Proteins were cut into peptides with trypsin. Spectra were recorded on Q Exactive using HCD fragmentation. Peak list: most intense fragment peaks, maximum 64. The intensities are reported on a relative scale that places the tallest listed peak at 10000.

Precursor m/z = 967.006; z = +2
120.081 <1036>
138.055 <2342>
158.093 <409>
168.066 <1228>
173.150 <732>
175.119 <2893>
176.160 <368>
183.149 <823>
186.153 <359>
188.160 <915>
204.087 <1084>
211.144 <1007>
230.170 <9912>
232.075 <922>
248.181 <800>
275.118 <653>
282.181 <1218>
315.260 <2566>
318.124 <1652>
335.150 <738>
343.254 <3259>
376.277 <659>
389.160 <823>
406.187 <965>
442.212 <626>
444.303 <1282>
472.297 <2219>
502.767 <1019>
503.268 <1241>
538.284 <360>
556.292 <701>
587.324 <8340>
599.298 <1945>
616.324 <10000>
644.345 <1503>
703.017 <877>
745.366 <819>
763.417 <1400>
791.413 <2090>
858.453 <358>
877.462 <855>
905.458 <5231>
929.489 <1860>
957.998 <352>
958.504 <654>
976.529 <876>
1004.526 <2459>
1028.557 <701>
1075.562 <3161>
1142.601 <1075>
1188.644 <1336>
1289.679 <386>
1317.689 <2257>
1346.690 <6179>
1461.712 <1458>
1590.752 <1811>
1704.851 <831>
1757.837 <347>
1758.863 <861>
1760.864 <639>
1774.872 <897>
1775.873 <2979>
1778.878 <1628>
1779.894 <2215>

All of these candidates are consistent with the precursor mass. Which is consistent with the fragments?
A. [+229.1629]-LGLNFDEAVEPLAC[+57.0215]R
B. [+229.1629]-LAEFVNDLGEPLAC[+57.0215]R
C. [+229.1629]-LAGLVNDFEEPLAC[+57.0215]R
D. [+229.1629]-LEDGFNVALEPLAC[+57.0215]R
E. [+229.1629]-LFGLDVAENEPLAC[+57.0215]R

D: [+229.1629]-LEDGFNVALEPLAC[+57.0215]R. Matched b and y ion counts: 10 for A, 10 for B, 10 for C, 23 for D and 10 for E.

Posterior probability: 99%
Peaks accounted for: 616.32: y5; 230.17: tag ion; 587.32: b3; 1346.69: y12; 905.46: b6; 343.25: b1; 1075.56: b8; 175.12: y1; 315.26: a1; 1004.53: b7; 1317.69: b10; 472.30: b2; 791.41: b5; 599.30: y5-NH3; 929.49: y8; 1590.75: y14; 318.12: y2-NH3; 644.35: b4; 1461.71: y13; 763.42: a5; 1188.64: b9; 444.30: a2; 282.18: internal PLA; 1142.60: y10; 120.08: imm. F; 211.14: internal PL; 406.19: y3; 232.08: internal AC[+57.0215]; 976.53: a7; 877.46: a6; 183.15: internal PL-CO; 389.16: y3-NH3; 745.37: y6; 335.15: y2; 1028.56: y9; 958.50: prec-H2O²⁺+i; 442.21: internal PLAC[+57.0215]; 158.09: y1-NH3; 1289.68: y11; 858.45: y7; 958.00: prec-H2O²⁺